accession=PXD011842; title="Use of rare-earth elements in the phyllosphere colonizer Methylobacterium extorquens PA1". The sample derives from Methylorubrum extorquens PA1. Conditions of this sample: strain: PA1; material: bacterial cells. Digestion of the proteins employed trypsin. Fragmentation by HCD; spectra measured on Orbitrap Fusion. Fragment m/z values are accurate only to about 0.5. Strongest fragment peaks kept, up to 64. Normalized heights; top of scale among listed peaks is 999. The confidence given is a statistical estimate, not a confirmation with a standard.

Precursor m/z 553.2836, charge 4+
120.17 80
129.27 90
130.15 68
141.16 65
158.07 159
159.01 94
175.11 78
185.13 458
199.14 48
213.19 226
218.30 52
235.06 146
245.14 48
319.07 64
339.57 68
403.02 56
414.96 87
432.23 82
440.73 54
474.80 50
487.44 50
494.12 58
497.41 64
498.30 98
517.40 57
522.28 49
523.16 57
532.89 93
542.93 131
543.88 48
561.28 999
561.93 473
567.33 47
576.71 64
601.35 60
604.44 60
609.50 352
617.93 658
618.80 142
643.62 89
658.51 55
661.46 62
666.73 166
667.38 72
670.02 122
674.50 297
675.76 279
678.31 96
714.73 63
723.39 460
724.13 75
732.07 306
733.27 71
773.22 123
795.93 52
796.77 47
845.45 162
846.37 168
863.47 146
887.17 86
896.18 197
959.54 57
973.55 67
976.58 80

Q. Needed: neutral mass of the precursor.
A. 2209.105 Da. Working: subtract the proton mass 1.00728 from the m/z, then multiply by 4.

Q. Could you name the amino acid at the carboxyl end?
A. Arginine, symbol R.

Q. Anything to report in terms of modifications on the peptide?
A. None to report.

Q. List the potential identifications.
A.
1. NAPHTVQDLIGAWERPYSR (prob. 99%)

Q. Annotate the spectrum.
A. 158.07 -> a(2) or y(1)-NH3; 175.11 -> y(1); 213.19 -> y(3)++; 245.14 -> y(2)-NH3; 432.23 -> b(8)++; 497.41 -> y(7)++; 522.28 -> y(4); 532.89 -> y(8)++; 561.28 -> y(9)++; 609.50 -> b(12)++; 617.93 -> y(10)++; 643.62 -> y(16)+++; 674.50 -> y(11)++; 675.76 -> y(17)+++; 678.31 -> y(5); 732.07 -> y(12)++; 795.93 -> y(13)++; 846.37 -> b(8)-NH3; 863.47 -> b(8); 887.17 -> y(15)-H2O++; 896.18 -> y(15)++; 976.58 -> b(9)

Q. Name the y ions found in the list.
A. y1, y3, y4, y5, y7, y8, y9, y10, y11, y12, y13, y15, y16 and y17.

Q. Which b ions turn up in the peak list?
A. b8, b9 and b12.